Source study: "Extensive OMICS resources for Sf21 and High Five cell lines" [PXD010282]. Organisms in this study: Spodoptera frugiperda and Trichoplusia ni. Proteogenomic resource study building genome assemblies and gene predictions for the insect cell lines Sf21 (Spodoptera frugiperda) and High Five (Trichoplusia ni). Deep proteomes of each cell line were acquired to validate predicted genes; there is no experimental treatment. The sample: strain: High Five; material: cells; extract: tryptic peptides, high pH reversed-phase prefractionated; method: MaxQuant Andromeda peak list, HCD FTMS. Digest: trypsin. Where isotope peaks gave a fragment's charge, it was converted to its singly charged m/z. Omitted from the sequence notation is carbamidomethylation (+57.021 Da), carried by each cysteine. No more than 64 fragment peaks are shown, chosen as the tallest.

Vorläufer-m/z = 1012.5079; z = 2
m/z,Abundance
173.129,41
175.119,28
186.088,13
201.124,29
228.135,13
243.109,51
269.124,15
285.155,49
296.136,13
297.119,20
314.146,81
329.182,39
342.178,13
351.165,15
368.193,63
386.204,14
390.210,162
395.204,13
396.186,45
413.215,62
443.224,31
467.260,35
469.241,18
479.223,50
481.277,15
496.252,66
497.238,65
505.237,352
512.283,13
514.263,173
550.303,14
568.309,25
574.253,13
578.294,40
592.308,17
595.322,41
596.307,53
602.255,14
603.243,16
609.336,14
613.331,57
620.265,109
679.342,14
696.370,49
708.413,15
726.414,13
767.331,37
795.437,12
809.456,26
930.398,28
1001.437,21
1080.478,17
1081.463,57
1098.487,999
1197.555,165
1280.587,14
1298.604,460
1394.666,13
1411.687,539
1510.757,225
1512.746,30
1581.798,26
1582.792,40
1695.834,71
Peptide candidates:
#1 TVQNAVITVPAYFN(+0.98)DSQR (prob. 0.99)
Chemical formula: C89H138N24O30
Calculated monoisotopic mass: 2023.0011 Da
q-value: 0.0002
Precursor neutral mass: 2023.001 Da
Marked peaks: 173.129 a2, 175.119 y1, 186.088 int(NA), 201.124 b2, 228.135 int(VQ), 243.109 int(QN), 285.155 int(NAV), 314.146 int(QNA), 329.182 b3, 342.178 int(VQN), 390.210 y3, 413.215 int(VQNA), 443.224 b4, 496.252 b5-H2O, 497.238 b5-NH3, 505.237 y4, 514.263 b5, 595.322 b6-H2O, 596.307 b6-NH3, 602.255 y5-H2O, 603.243 y5-NH3, 613.331 b6, 620.265 y5, 726.414 b7, 767.331 y6, 809.456 b8-H2O, 930.398 y7, 1001.437 y8, 1080.478 y9-H2O, 1081.463 y9-NH3, 1098.487 y9, 1197.555 y10, 1280.587 y11-H2O, 1298.604 y11, 1394.666 y12-NH3, 1411.687 y12, 1510.757 y13, 1581.798 y14, 1582.792 y14 isotope, 1695.834 y15